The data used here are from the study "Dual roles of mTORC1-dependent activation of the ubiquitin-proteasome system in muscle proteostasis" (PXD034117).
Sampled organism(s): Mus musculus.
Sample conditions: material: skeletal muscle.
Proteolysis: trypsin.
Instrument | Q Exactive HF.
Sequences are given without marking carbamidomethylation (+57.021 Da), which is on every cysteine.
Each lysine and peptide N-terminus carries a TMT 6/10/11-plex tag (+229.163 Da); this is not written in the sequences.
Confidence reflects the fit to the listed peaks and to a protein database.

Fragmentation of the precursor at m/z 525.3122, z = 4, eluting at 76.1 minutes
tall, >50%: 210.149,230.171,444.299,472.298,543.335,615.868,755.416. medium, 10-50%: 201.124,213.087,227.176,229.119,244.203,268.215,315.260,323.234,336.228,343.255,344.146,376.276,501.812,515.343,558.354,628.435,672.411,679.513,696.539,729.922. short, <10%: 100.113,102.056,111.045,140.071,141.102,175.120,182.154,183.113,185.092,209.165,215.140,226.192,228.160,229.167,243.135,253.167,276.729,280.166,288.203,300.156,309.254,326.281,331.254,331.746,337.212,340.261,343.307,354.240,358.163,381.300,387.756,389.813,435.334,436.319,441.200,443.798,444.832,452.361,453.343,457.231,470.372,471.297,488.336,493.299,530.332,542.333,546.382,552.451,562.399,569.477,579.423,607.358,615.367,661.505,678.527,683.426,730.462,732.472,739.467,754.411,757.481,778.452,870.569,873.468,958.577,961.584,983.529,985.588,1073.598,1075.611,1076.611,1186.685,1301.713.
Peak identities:
376.276,y1
323.234,y3²⁺
387.756,y4²⁺
444.299,y5²⁺
501.812,y6²⁺
558.354,y7²⁺
615.868,y8²⁺
672.411,y9²⁺
729.922,y10²⁺
778.452,y11²⁺
343.255,b1
472.298,b2
543.335,b3
755.416,b5
983.529,b7
628.435,y3-NH3
757.481,y4-NH3
870.569,y5-NH3
985.588,y6-NH3
493.299,y6-NH3²⁺
607.358,y8-NH3²⁺
315.260,a1
515.343,a3
185.092,PD-CO internal
201.124,DI-CO internal
213.087,PD internal
215.140,LE-CO internal
229.119,DI internal
243.135,LE internal
344.146,DID internal
358.163,DLE internal
441.200,PDID internal
457.231,DIDL internal
102.056,imm E
230.171,cleaved tag
Candidate sequences:
  LEAPDIDLDLELRK - almost certain, 99%
Elemental formula: C88[13C]8H162N20[15N]2O29
Matched intensity: 67%
Backbone bonds with an ion: 12 of 13
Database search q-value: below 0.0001
Residues the ladder does not order: L12-R13